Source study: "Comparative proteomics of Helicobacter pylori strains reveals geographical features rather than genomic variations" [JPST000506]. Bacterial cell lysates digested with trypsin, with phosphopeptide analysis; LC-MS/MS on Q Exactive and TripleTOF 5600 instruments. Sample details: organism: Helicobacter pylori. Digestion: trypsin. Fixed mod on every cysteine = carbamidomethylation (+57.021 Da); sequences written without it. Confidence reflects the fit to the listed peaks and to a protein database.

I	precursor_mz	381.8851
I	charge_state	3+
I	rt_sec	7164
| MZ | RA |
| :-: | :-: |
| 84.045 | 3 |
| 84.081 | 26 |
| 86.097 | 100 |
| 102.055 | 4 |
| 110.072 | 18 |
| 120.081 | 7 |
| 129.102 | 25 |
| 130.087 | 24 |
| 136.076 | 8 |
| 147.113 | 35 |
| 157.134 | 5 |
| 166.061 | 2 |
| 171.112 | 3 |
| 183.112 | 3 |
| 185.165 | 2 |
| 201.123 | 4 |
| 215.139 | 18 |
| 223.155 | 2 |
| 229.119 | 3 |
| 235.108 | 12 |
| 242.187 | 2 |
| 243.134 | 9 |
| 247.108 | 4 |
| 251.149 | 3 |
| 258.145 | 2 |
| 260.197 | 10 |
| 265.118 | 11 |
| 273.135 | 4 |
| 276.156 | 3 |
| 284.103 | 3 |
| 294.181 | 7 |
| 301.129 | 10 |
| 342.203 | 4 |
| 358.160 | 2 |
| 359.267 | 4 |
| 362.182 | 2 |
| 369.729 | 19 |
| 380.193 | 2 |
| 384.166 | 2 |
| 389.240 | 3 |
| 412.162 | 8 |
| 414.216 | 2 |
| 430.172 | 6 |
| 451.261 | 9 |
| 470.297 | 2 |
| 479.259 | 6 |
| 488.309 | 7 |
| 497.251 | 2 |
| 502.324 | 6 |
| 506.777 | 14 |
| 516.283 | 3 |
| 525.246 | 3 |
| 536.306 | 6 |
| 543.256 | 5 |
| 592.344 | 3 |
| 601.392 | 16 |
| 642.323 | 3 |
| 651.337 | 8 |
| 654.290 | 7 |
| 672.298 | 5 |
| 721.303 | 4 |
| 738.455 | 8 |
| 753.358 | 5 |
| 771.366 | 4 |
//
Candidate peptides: {"LEYHLEVLK": 0.99}
Calculated mass: 1142.6336 Da | Precursor mass error: -0.1 ppm | Intensity explained: 77% | Cleavages seen: 7 of 8 | Protein match: 3-hydroxyacyl-[acyl-carrier-protein] dehydratase FabZ (fabZ, O25928) | Position in protein: 119-127 | Organism: Helicobacter pylori | Measured neutral mass: 1142.633 Da
Peak annotations: 86.097 -> imm. L/I, 147.113 -> y1, 84.081 -> imm. K-NH3, 129.102 -> y1-H2O, 130.087 -> y1-NH3, 369.729 -> y6++, 110.072 -> imm. H, 215.139 -> a2, 601.392 -> y5, 506.777 -> y8-H2O++, 301.129 -> internal YH, 260.197 -> y2, 451.261 -> y7++, 243.134 -> b2, 136.076 -> imm. Y, 738.455 -> y6, 412.162 -> internal EYH-H2O, 488.309 -> y4, 430.172 -> internal EYH, 479.259 -> internal HLEV, 543.256 -> b4, 273.135 -> internal YH-CO, 201.123 -> internal EV-CO, 342.203 -> internal LEV, 359.267 -> y3, 102.055 -> imm. E, 229.119 -> internal EV, 251.149 -> internal HL, 84.045 -> imm. E-H2O, 525.246 -> b4-H2O, 380.193 -> internal HLE, 470.297 -> y4-H2O, 414.216 -> internal YHL, 242.187 -> y2-H2O, 362.182 -> internal HLE-H2O, 223.155 -> internal HL-CO